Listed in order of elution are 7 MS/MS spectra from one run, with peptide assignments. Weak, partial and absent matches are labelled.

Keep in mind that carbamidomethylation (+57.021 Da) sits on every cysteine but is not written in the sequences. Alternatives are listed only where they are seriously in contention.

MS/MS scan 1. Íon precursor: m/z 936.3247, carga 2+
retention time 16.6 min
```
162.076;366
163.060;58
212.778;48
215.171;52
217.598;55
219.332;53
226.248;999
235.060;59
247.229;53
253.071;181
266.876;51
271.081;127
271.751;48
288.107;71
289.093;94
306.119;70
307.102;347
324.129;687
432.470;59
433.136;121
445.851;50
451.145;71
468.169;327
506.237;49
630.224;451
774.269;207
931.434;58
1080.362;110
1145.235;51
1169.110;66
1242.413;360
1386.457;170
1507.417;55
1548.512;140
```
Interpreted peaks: nothing assigned
Assignment: no confident match

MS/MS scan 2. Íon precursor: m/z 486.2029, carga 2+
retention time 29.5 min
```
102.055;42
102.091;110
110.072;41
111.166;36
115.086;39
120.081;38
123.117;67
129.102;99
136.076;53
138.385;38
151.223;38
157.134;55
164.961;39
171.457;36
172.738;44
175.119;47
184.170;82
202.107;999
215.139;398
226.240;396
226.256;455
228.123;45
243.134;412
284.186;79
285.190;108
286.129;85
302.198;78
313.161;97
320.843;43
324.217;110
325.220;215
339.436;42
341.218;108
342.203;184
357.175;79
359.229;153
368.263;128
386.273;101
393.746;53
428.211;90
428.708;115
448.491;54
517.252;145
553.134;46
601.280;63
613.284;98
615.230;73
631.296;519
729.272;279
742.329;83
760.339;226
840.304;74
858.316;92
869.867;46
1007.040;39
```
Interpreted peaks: 631.30 -> y5-H3PO4, 243.13 -> b2, 215.14 -> a2, 729.27 -> y5, 760.34 -> y6-H3PO4, 517.25 -> y4-H3PO4, 858.32 -> y6, 357.18 -> b3, 840.30 -> y6-H2O, 615.23 -> y4, 175.12 -> y1, 102.06 -> imm. E
Assignment: IENWSS[Phospho]R (prob. 50%); IENWS[Phospho]SR (prob. 25%)

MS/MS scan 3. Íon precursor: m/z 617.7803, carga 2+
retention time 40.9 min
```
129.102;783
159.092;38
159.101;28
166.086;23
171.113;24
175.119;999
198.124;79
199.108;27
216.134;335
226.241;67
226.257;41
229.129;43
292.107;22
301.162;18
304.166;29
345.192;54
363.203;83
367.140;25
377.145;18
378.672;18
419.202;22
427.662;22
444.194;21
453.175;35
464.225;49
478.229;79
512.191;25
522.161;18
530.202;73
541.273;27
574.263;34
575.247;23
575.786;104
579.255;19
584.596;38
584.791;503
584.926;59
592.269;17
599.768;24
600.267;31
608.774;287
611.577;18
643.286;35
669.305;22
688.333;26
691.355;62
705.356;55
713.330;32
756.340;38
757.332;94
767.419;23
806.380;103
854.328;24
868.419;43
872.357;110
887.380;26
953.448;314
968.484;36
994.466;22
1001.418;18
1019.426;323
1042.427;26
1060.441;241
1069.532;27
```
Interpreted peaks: nothing assigned
Assignment: unassigned

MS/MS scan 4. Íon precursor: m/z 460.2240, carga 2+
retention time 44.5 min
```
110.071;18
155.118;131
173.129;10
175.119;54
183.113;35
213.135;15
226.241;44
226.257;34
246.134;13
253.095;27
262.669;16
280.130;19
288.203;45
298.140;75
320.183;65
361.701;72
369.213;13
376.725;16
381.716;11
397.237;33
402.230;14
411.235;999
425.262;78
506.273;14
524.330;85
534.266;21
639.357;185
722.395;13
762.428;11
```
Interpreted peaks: 411.24 -> precursor-H3PO4++, 639.36 -> y5, 361.70 -> y6-H3PO4++, 320.18 -> y5++, 175.12 -> y1, 288.20 -> y2, 183.11 -> b2-H3PO4, 253.10 -> a2, 534.27 -> b5-H3PO4, 110.07 -> imm. H, 722.40 -> y6-H3PO4
Assignment: VT[Phospho]VHDIR (prob. 55%); VT[Phospho]VDHIR (prob. 25%)

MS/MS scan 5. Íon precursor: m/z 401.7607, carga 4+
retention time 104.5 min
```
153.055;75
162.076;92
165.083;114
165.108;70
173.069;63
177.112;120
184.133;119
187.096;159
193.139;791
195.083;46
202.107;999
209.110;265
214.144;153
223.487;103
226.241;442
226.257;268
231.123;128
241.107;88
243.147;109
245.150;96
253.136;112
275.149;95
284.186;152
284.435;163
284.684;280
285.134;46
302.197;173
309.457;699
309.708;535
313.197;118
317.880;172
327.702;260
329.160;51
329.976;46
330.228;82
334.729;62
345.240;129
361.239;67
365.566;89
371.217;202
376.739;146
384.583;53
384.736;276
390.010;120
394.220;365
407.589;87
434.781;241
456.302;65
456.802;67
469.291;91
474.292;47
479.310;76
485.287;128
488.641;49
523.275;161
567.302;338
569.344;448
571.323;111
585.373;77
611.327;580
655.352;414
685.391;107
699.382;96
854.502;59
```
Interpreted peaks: nothing assigned
Assignment: not identified

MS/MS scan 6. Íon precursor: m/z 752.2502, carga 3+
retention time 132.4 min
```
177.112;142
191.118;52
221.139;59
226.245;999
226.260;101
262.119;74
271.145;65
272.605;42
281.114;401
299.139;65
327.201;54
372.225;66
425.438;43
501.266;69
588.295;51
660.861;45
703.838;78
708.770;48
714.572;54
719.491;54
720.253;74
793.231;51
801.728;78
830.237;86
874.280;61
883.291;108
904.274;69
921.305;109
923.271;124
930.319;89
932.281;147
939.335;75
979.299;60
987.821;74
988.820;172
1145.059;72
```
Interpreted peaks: nothing assigned
Assignment: unknown

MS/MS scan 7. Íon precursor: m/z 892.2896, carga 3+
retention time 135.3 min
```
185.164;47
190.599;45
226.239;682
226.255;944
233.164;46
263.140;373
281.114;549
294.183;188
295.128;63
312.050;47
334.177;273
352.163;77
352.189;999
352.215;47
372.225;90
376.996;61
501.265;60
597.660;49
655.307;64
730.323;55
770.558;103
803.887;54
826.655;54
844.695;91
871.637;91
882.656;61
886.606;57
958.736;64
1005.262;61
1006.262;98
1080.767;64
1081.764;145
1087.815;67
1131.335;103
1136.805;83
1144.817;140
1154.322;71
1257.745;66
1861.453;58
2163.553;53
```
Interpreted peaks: nothing assigned
Assignment: unidentified

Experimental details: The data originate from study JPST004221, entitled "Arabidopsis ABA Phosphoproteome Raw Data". Biological source: Arabidopsis thaliana. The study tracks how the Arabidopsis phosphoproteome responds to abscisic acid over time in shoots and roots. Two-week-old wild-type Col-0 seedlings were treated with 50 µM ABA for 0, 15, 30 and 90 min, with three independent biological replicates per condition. Enzyme used for proteolysis: trypsin. Mass spectrometer Q Exactive, fragmentation HCD.